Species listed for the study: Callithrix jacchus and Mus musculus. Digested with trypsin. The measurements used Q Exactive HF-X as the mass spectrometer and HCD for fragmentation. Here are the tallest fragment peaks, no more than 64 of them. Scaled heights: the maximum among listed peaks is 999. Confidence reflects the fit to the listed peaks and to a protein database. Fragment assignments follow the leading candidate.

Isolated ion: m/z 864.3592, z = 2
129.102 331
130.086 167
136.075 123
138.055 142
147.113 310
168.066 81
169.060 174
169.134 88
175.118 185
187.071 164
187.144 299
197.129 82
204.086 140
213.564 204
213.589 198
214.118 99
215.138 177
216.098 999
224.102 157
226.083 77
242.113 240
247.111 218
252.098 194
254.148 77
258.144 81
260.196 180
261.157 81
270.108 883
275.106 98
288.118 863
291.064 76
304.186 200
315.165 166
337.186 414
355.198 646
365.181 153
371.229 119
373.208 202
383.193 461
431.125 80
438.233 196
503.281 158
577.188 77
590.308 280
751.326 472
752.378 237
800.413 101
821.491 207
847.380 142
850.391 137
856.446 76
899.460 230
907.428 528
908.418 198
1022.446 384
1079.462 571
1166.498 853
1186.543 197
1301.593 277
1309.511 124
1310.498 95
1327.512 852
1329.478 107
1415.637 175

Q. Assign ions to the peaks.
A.
mz,ion
147.113,y1+ +K
260.196,y2+ +L
503.281,y4+ +NE
590.308,y5+ +S
751.326,y6+ +C[Carboxymethyl]
850.391,y7+ +V
1022.446,y9+ +N[Deamidated]G
1079.462,y10+ +G
1166.498,y11+ +S
1327.512,y12+ +C[Carboxymethyl]
187.071,b2+ +EG
288.118,b3+ +T
129.102,y1-H2O+
130.086,y1-NH3+
371.229,y3-H2O+
1309.511,y12-H2O+
169.060,b2-H2O+
270.108,b3-H2O+
383.193,b4-H2O+
187.144,internal TI-CO
197.129,internal TI-H2O
215.138,internal TI
247.111,internal IC[Carboxymethyl]-CO
275.106,internal IC[Carboxymethyl]

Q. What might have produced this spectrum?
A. EGTIC[Carboxymethyl]SGN[Deamidated]GVC[Carboxymethyl]SNELK (firm)

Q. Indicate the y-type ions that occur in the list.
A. y1, y2, y4, y5, y6, y7, y9, y10, y11 and y12.

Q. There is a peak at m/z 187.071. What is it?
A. The signal at m/z 187.071 corresponds to b2+, namely the first 2 residues (EG), charge 1+.

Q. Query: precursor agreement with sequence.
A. Theoretical m/z = 864.3586, thus error = +0.7 ppm.

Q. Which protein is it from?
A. ADAM metallopeptidase domain 22 (ADAM22, A0A8I4A427, Callithrix jacchus), residues 736 to 751.